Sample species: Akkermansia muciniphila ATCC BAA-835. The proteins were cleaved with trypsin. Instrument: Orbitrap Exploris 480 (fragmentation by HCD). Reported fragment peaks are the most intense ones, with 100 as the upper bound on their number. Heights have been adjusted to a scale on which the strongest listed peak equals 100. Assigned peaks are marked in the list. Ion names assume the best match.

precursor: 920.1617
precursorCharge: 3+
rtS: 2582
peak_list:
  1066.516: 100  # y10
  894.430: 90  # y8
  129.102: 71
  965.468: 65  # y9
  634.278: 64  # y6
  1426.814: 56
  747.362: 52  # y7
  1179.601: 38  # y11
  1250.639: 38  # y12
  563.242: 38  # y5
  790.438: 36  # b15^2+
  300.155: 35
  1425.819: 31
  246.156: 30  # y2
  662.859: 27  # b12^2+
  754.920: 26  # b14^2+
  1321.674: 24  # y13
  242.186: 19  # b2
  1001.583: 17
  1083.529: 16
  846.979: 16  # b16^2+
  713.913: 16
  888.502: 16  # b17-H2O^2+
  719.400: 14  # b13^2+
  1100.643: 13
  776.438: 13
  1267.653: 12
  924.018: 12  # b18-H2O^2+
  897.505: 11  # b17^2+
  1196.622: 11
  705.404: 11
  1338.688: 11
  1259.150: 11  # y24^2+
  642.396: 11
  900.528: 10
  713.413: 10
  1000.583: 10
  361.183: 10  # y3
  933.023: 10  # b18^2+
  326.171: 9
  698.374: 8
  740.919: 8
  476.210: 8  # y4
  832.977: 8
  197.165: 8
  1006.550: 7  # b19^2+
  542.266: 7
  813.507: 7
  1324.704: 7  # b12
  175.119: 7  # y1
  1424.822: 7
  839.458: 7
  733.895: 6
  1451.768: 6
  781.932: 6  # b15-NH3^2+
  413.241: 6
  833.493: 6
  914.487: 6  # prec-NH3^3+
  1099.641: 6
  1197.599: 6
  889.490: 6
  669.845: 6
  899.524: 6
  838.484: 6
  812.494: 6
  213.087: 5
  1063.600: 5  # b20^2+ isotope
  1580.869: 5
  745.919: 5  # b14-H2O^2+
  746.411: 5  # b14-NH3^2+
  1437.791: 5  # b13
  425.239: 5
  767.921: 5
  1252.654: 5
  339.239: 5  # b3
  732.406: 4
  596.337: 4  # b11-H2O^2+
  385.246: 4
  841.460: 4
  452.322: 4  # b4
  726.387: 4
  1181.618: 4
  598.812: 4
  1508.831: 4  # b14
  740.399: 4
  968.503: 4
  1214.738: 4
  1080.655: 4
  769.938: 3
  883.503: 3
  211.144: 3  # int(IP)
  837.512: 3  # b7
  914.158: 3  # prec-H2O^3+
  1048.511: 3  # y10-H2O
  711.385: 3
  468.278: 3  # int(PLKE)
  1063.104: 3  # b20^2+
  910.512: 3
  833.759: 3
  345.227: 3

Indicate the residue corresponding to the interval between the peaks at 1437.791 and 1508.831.
Difference 71.040, in line with alanine (A) (residue mass 71.037).

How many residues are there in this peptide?
A total of 26 residues.

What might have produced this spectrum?
KIPLKEQGSVEDIAALTAFLASDDAR
Chance of being right: 0.99
Not ruled out: -
Probably mixed in: ADIIPDIVTSGLPTVAVR/2 at m/z 919.03, with b3 = 300.155, y3 = 345.227, b4 = 413.241, y6 = 642.396, y8 = 812.494, y10 = 1000.583, y11 = 1099.641